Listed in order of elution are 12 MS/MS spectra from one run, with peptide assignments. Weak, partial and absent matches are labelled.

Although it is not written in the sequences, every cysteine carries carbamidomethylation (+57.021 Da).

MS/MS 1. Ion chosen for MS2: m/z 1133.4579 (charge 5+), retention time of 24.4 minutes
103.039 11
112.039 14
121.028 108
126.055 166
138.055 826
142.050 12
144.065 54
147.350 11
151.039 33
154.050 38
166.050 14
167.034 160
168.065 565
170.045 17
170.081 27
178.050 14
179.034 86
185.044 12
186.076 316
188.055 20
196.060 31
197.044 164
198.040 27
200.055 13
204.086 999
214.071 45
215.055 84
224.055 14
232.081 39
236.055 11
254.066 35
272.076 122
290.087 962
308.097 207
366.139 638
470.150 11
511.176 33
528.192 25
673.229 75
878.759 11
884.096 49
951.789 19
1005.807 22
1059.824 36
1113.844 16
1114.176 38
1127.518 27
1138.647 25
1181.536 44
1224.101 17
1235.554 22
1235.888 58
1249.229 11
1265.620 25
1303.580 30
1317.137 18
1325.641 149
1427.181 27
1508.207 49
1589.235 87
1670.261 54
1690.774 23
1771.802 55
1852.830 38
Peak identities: no assignments
Top candidate: no confident match

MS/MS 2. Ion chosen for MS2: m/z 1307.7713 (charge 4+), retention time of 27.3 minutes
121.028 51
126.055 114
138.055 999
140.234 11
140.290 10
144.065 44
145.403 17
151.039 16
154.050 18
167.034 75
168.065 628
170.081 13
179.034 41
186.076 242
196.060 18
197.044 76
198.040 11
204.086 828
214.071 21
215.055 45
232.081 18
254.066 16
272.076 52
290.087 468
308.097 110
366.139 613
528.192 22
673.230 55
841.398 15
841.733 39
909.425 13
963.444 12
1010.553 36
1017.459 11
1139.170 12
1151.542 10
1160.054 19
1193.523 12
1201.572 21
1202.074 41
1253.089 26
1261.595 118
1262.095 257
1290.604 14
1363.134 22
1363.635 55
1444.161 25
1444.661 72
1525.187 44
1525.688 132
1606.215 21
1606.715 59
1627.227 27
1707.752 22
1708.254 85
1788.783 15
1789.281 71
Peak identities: no assignments
Top candidate: no reliable match

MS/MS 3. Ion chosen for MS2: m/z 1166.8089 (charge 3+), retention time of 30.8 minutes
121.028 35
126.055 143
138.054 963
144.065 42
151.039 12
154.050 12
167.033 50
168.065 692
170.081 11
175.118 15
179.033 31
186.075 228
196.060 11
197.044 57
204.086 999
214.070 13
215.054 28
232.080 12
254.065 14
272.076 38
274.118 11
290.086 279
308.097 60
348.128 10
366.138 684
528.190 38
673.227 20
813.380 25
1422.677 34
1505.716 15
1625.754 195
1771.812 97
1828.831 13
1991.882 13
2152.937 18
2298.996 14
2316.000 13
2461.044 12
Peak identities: no assignments
Top candidate: no peptide assigned

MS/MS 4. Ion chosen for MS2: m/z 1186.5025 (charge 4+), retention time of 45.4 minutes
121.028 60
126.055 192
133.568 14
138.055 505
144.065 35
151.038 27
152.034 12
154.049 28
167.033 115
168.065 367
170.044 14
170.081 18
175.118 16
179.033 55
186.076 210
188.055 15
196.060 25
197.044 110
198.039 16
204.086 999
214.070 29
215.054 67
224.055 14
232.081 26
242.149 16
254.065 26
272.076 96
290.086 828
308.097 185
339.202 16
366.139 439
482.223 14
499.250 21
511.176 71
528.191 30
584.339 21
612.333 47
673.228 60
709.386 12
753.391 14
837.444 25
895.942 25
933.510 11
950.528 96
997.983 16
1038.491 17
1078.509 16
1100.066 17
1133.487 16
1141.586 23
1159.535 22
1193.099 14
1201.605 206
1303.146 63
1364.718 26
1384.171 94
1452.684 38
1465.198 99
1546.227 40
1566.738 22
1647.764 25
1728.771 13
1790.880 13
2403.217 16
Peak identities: y1 +R (175.118); b2 +LQ (242.149); b5 +EGA (499.250); b6 +L (612.333); b7 +P (709.386); b8 +Q (837.444); b9 +L (950.528); b13 (1364.718); b5-NH3 (482.223); b9-NH3 (933.510); a6 (584.339); oxonium HexNAc fragment (138.055); oxonium HexNAc fragment (144.065); oxonium HexNAc-2H2O (168.065); oxonium HexNAc-H2O (186.076); oxonium HexNAc (204.086); oxonium NeuGc-H2O (290.086); oxonium NeuGc (308.097); oxonium HexHexNAc (366.139); oxonium Hex2HexNAc (528.191); Y0++ (1100.066); Y1++ (1201.605); Y2++ (1303.146); Y3++ (1384.171); Y4++ (1465.198); Y5++ (1546.227); internal LPQ (339.202)
Top candidate: LQEGALPQLPPGYPPHSGAN[Glycan:HexNAc4Hex5NeuGc3]R
Chance of being right: 90%
Not ruled out: n/a
Share of listed intensity explained: 76%
Protein match: Histidine-rich glycoprotein (Hrg, Q9ESB3)

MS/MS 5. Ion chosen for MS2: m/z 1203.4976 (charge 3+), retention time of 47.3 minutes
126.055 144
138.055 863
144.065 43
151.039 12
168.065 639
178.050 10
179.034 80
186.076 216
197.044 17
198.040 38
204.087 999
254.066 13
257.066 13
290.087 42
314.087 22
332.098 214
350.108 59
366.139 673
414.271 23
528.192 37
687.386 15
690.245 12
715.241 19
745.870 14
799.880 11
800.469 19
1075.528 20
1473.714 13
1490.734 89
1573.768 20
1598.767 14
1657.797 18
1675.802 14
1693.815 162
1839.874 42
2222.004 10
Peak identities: y4 (414.271); y6 +CI (687.386); y7 +L (800.469); y9 +CD (1075.528); oxonium HexNAc fragment (138.055); oxonium HexNAc fragment (144.065); oxonium HexNAc-2H2O (168.065); oxonium HexNAc-H2O (186.076); oxonium HexNAc (204.087); oxonium HexHexNAc (366.139); oxonium Hex2HexNAc (528.192); Y0++ (745.870); Y0 (1490.734); Y1 (1693.815)
Top candidate: NSTLCDLCIGPLK with an N-glycan of about 2117 Da, composition not settled, taking the precursor as the M+1 isotope peak
Chance of being right: 90%
Not ruled out: n/a

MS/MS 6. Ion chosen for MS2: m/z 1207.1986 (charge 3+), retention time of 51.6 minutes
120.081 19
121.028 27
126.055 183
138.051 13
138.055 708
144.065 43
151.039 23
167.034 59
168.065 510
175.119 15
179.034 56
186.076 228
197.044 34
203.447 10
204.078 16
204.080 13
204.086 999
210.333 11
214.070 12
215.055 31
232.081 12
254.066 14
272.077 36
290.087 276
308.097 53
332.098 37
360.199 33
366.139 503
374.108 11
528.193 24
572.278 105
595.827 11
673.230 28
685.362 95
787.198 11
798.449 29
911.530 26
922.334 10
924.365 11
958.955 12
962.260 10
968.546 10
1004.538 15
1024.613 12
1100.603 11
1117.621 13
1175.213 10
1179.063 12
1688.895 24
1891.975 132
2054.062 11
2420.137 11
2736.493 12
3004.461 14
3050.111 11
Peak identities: y1 +R (175.119); y3 +QG (360.199); y5 +PD (572.278); y6 +L (685.362); y7 +I (798.449); y8 +L (911.530); y9 +L (1024.613); b10 (1004.538); b11 +L (1117.621); b11-NH3 (1100.603); oxonium HexNAc fragment (138.055); oxonium HexNAc fragment (144.065); oxonium HexNAc-2H2O (168.065); oxonium HexNAc-H2O (186.076); oxonium HexNAc (204.086); oxonium NeuGc-H2O (290.087); oxonium NeuGc (308.097); oxonium HexHexNAc (366.139); oxonium Hex2HexNAc (528.193); Y0 (1688.895); Y1 (1891.975)
Top candidate: YTGN[Glycan:HexNAc4Hex5NeuGc1]ASALLILPDQGR as its M+1 isotope
Chance of being right: 90%
Not ruled out: n/a
Share of listed intensity explained: 83%
Protein match: Serine protease inhibitor A3K (Serpina3k, P07759)

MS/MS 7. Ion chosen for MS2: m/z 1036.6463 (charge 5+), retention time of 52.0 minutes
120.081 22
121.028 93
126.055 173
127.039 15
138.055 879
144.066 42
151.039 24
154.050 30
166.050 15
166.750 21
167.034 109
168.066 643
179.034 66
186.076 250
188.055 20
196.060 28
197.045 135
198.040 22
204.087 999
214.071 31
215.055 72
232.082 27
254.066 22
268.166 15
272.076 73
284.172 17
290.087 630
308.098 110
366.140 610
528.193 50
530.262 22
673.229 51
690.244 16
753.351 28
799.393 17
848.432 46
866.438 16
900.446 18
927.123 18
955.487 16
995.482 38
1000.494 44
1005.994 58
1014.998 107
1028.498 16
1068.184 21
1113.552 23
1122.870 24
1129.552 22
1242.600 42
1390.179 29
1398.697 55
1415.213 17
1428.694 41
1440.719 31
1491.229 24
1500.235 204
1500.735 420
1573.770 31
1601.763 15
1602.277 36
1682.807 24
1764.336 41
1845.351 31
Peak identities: y2 +HK (284.172); y7 (799.393); y8 +T (900.446); y9 +Q (1028.498); y10 +T (1129.552); b7 (753.351); b8 +L (866.438); b9 +E (995.482); b13 (1440.719); b8-H2O (848.432); oxonium HexNAc fragment (138.055); oxonium HexNAc fragment (144.066); oxonium HexNAc-2H2O (168.066); oxonium HexNAc-H2O (186.076); oxonium HexNAc (204.087); oxonium NeuGc-H2O (290.087); oxonium NeuGc (308.098); oxonium HexHexNAc (366.140); oxonium Hex2HexNAc (528.193); Y1+++ (1000.494); Y2+++ (1068.184); Y0++ (1398.697); Y1++ (1500.235); Y2++ (1601.763); Y3++ (1682.807); immonium F (120.081); Y1++ isotope (1500.735); Y2++ isotope (1602.277)
Top candidate: GDTHTQILEGLQFN[Glycan:HexNAc4Hex5Fuc1NeuGc2]LTQTSEADIHK
Chance of being right: 90%
Not ruled out: n/a
Share of listed intensity explained: 77%

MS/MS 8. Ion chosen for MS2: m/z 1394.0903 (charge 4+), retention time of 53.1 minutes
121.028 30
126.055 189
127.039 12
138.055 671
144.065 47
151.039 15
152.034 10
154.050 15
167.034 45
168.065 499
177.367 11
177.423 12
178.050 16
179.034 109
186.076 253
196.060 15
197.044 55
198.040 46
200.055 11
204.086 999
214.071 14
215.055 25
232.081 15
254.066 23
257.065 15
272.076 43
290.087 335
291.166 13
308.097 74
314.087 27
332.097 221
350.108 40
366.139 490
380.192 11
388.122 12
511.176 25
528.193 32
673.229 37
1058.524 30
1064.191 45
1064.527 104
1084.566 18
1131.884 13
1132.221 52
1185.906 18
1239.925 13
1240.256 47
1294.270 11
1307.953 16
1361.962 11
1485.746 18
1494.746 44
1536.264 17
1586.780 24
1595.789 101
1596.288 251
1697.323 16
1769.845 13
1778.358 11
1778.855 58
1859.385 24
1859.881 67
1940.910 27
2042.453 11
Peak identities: no assignments
Top candidate: unknown

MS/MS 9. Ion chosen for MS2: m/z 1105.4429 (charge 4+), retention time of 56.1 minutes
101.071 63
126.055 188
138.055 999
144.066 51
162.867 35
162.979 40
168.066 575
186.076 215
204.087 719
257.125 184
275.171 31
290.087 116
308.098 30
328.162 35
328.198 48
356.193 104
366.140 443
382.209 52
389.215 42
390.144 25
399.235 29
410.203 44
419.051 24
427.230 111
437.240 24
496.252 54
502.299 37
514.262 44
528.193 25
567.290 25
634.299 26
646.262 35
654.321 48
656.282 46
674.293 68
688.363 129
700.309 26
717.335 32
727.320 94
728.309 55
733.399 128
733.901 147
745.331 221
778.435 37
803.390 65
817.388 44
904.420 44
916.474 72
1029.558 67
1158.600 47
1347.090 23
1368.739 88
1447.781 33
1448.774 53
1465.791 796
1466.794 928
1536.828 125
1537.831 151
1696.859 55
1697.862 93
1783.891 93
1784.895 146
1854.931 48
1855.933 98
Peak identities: no assignments
Top candidate: unassigned

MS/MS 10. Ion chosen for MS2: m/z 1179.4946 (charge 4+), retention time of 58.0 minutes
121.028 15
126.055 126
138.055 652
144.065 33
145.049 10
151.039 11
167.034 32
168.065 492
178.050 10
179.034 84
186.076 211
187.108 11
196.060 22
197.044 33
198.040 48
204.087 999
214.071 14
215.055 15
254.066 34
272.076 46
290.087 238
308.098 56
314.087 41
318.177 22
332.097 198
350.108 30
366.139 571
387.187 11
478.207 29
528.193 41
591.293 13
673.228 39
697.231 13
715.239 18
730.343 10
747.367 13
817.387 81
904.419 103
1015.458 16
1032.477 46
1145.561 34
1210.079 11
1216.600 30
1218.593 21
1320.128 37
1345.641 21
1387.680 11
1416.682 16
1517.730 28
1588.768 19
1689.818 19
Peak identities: y3 +GNK (318.177); y4 +C (478.207); y5 +L (591.293); y7 +PE (817.387); y8 +S (904.419); y9 +Q (1032.477); y10 +L (1145.561); y11 +A (1216.600); y12 +E (1345.641); y13 +A (1416.682); y14 +T (1517.730); y15 +A (1588.768); y16 +T (1689.818); b4 (387.187); b7 +VNF (747.367); y9-NH3 (1015.458); b7-NH3 (730.343); b14-NH3 (1387.680); oxonium HexNAc fragment (138.055); oxonium HexNAc fragment (144.065); oxonium HexNAc-2H2O (168.065); oxonium HexNAc-H2O (186.076); oxonium HexNAc (204.087); oxonium NeuGc-H2O (290.087); oxonium NeuGc (308.098); oxonium HexHexNAc (366.139); oxonium Hex2HexNAc (528.193); Y0++ (1218.593); Y1++ (1320.128)
Top candidate: SLGEVN[Glycan:HexNAc5Hex4NeuGc2]FTATAEALQSPELCGNK as its M+1 isotope
Chance of being right: 90%
Not ruled out: n/a
Share of listed intensity explained: 82%
Protein match: Pregnancy zone protein (Pzp, Q61838)

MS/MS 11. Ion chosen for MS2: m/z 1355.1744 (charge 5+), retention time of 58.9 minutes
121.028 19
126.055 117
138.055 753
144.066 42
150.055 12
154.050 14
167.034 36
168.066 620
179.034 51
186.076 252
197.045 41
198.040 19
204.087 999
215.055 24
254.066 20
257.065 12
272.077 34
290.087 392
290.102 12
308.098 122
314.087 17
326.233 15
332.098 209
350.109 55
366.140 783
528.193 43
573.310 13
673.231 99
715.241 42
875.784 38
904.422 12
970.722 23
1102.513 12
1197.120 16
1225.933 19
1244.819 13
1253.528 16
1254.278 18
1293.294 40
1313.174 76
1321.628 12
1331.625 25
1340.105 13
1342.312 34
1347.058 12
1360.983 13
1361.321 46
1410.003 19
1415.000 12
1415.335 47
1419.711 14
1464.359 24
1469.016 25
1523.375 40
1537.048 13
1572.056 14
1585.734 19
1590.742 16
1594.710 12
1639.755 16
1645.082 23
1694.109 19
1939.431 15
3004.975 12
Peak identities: no assignments
Top candidate: not identified

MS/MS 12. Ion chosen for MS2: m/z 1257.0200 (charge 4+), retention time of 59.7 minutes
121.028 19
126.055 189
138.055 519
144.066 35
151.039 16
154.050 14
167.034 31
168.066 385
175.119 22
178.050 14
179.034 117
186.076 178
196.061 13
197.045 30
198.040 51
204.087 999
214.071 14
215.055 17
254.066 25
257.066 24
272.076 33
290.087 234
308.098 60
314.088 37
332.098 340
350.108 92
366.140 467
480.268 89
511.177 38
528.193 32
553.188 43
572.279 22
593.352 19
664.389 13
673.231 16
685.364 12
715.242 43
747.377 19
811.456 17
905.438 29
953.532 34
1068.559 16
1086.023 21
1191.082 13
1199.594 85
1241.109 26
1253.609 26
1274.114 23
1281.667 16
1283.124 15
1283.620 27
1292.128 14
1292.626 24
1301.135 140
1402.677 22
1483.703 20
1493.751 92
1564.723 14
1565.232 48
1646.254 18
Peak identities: y1 +R (175.119); y4 +PAH (480.268); y5 +L (593.352); y6 +A (664.389); y7 +F (811.456); y9 +AA (953.532); y10 +D (1068.559); y12 +NV (1281.667); y14 +PD (1493.751); y14++ (747.377); y21++ (1086.023); b9 (905.438); oxonium HexNAc fragment (138.055); oxonium HexNAc fragment (144.066); oxonium HexNAc-2H2O (168.066); oxonium HexNAc-H2O (186.076); oxonium HexNAc (204.087); oxonium NeuGc-H2O (290.087); oxonium NeuGc (308.098); oxonium HexHexNAc (366.140); oxonium Hex2HexNAc (528.193); Y0++ (1199.594); Y1++ (1301.135); Y2++ (1402.677); Y3++ (1483.703); Y4++ (1564.723); Y4++ isotope (1565.232)
Top candidate: NISEGFSGIPDNVDAAFALPAHR with an N-glycan of about 2627 Da, composition not settled
Chance of being right: 90%
Not ruled out: n/a

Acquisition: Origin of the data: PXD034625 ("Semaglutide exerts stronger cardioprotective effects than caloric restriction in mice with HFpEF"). The sample under study is from Mus musculus. Sample details: material: blood plasma. Proteins were proteolysed with trypsin. The method of fragmentation was HCD.